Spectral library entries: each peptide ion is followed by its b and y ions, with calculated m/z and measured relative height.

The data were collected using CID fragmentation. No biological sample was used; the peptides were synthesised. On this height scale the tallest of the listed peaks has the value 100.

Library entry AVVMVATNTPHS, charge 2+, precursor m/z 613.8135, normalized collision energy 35
243.1088 29 y2
270.1812 28 b3
340.1616 38 y3
401.2217 32 b4
413.7063 1 y8^2
441.2092 74 y4
479.2266 9 y9^2
500.2901 66 b5
528.7607 34 y10^2
555.2521 37 y5
561.2922 100 b11^2
571.3272 57 b6
578.2950 6 y11^2
656.2998 67 y6
672.3749 23 b7
727.3369 94 y7
786.4178 53 b8
826.4053 44 y8
887.4655 41 b9
957.4459 26 y9
984.5182 3 b10
1056.5143 7 y10

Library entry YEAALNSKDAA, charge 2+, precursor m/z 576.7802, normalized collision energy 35
293.1132 53 b2
364.1503 26 b3
404.2140 10 y4
430.7273 6 y9^2
435.1874 21 b4
491.2460 20 y5
495.2485 3 y10^2
496.7378 32 b9^2
532.2563 100 b10^2
548.2715 33 b5
605.2889 47 y6
662.3144 2 b6
718.3730 43 y7
749.3464 8 b7
789.4101 25 y8
860.4472 72 y9
877.4414 5 b8
989.4898 3 y10
992.4683 12 b9
1063.5055 4 b10

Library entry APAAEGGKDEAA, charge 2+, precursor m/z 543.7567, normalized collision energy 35
161.0921 3 y2
169.0972 10 b2
240.1343 29 b3
290.1347 1 y3
295.6426 1 y6^2
311.1714 23 b4
324.1534 2 y7^2
388.6747 2 y8^2
399.1931 13 b9^2
405.1616 3 y4
424.1932 4 y9^2
440.2140 54 b5
459.7118 11 y10^2
463.7143 25 b10^2
497.2354 19 b6
499.2329 100 b11^2
508.2382 70 y11^2
533.2566 8 y5
554.2569 6 b7
590.2780 17 y6
647.2995 90 y7
682.3519 11 b8
776.3421 55 y8
797.3788 8 b9
847.3792 41 y9
918.4163 32 y10
926.4214 20 b10
997.4585 6 b11
1015.4691 2 y11

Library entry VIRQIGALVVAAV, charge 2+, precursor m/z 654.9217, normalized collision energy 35
260.1605 3 y3
359.2289 4 y4
369.2609 2 b3
426.2767 2 b8^2
458.2973 3 y5
475.8109 15 b9^2
497.3195 6 b4
525.3452 19 b10^2
560.8637 62 b11^2
571.3813 3 y6
596.3823 100 b12^2
605.3875 2 y12^2
610.4035 8 b5
667.4250 1 b6
699.4399 2 y8
738.4621 5 b7
851.5461 11 b8
950.6146 23 b9
1049.6830 14 b10
1120.7201 4 b11

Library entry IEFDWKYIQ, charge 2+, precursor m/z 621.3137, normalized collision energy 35
243.1339 36 b2
260.1605 3 y2
390.2024 6 b3
423.2238 3 y3
491.7371 2 b7^2
500.2504 12 y7^2
505.2293 10 b4
548.2791 2 b8^2
551.3188 13 y4
564.7717 4 y8^2
691.3086 9 b5
737.3981 22 y5
819.4036 3 b6
852.4250 23 y6
982.4669 10 b7
999.4935 100 y7
1095.5509 42 b8
1128.5360 5 y8

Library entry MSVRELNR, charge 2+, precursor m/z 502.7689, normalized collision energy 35
175.1190 41 y1
219.0798 13 b2
237.6283 1 b4^2
289.1619 14 y2
318.1482 3 b3
344.1985 9 y5^2
393.7327 19 y6^2
402.2459 72 y3
415.7131 2 b7^2
437.2487 11 y7^2
474.2493 31 b4
531.2885 62 y4
603.2919 52 b5
687.3896 3 y5
716.3760 31 b6
786.4581 2 y6
830.4189 100 b7
873.4901 1 y7